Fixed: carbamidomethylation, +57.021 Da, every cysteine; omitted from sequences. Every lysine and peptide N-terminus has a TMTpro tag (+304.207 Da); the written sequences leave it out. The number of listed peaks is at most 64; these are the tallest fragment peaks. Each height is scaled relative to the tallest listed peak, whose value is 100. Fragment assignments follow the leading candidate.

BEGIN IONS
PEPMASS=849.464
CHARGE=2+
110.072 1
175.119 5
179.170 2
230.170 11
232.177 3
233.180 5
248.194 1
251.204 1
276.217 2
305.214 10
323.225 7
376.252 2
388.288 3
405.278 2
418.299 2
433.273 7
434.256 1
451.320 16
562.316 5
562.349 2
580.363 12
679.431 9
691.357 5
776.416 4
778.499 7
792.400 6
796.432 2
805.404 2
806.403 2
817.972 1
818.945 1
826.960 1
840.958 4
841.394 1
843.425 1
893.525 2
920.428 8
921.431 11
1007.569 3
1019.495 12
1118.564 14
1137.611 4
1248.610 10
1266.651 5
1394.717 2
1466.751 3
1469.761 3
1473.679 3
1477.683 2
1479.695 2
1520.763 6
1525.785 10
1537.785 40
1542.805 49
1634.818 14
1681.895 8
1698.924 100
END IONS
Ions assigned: {"451.320": "y1", "580.363": "y2", "679.431": "y3", "778.499": "y4", "893.525": "y5", "1007.569": "y6", "433.273": "b1", "562.316": "b2", "691.357": "b3", "805.404": "b4", "920.428": "b5", "1019.495": "b6", "1118.564": "b7", "562.349": "y2-H2O", "405.278": "a1", "840.958": "precursor-NH3²⁺", "305.214": "tag ion"}
Plausible peptides: {"QEENDVVEK": "almost certain"}
Modifications: only the fixed ones
Formula: C60[13C]14H122N14[15N]4O26
Bond coverage: 8 of 8
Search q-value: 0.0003
Precursor neutral mass: 1696.913 Da
Order not fixed by the main ion series: none

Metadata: In terms of species, the sample is from Python bivittatus. Conditions of this sample: material: heart ventricle tissue; mixed: pooled feeding timepoints (TMT multiplex). Protease for the digest: trypsin. Data were collected on Q Exactive HF-X. Fragments with a clear isotope pattern were recalculated as singly charged ions.